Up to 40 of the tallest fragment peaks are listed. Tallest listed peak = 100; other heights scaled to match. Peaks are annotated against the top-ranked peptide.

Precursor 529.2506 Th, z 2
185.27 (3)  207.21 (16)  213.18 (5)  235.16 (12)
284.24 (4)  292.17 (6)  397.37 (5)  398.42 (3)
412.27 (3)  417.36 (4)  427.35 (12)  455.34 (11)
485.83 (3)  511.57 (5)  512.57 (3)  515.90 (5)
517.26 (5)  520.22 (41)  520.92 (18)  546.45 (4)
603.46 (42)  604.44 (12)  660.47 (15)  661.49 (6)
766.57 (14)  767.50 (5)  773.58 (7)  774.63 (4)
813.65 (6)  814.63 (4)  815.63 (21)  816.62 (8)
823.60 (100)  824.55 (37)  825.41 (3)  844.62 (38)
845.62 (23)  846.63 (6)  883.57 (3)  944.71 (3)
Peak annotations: 417.36 y3 +EIR; 546.45 y4 +E; 603.46 y5 +G; 766.57 y6 +Y; 823.60 y7 +G; 485.83 y8^2 +F; 235.16 b2 +SF; 292.17 b3 +G; 455.34 b4 +Y; 883.57 b8; 207.21 a2; 427.35 a4; 520.22 parent-H2O^2; 604.44 y5 M+1; 767.50 y6 M+1; 824.55 y7 M+1
Peptide candidates:
1. SFGYGEEIR, 0.99
Calculated mass: 1056.4876 Da
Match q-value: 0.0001
Observed mass: 1056.487 Da
Stretches of unproven order: E7-I8

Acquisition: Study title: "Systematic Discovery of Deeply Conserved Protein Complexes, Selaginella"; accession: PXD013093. Sampled organism(s): Selaginella moellendorffii. Conditions of this sample: run type: fraction series; material: green tissue; extract: native protein extract, size exclusion chromatography; fraction: SEC fraction 26. Enzyme: trypsin. Acquisition instrument: Orbitrap Fusion Lumos. Low-resolution MS/MS; allow 0.5 m/z on fragment masses.